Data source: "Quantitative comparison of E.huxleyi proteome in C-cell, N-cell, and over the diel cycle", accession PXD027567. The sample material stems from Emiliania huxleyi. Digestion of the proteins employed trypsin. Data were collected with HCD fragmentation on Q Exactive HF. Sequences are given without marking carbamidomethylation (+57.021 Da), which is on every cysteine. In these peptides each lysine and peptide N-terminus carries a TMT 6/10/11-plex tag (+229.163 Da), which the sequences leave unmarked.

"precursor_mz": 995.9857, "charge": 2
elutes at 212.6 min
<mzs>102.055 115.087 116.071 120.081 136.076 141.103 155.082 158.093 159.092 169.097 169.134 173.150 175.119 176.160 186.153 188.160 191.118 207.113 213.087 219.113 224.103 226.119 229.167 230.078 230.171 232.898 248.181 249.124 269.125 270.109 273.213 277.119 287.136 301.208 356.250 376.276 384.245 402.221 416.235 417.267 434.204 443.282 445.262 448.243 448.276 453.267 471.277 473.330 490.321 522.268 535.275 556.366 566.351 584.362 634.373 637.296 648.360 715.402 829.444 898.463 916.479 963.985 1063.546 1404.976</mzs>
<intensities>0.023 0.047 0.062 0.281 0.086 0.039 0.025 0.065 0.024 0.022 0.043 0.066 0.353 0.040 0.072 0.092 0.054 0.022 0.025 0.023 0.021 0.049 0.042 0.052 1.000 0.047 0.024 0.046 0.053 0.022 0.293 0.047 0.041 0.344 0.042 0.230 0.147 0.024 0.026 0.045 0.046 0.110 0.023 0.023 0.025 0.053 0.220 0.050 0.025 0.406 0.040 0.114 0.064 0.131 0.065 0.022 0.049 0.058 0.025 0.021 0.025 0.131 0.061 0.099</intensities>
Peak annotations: y1 +R at 175.119 | y4 +AFE at 522.268 | y5 +D at 637.296 | b1 +A at 301.208 | b2 +M(ox) at 448.243 | b3 +S at 535.275 | b4 +I at 648.360 | y1-NH3 at 158.093 | y2-NH3 at 287.136 | y3-NH3 at 434.204 | b2-CH4SO at 384.245 | b3-CH4SO at 471.277 | b4-CH4SO at 584.362 | b5-CH4SO at 715.402 | b6-CH4SO at 829.444 | b7-CH4SO at 916.479 | b8-CH4SO at 1063.546 | a1 at 273.213 | parent-CH4SO^2 at 963.985 | imm E at 102.055 | imm F at 120.081 | intact tag at 230.171
First choice: AM(ox)SIMNSFINDAFER, probability 0.99
Chemical formula: C83[13C]4H136N21[15N]O27S2
Mass error: +3.9 ppm
Cleavages seen: 7 of 14
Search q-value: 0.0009
Observed mass: 1989.957 Da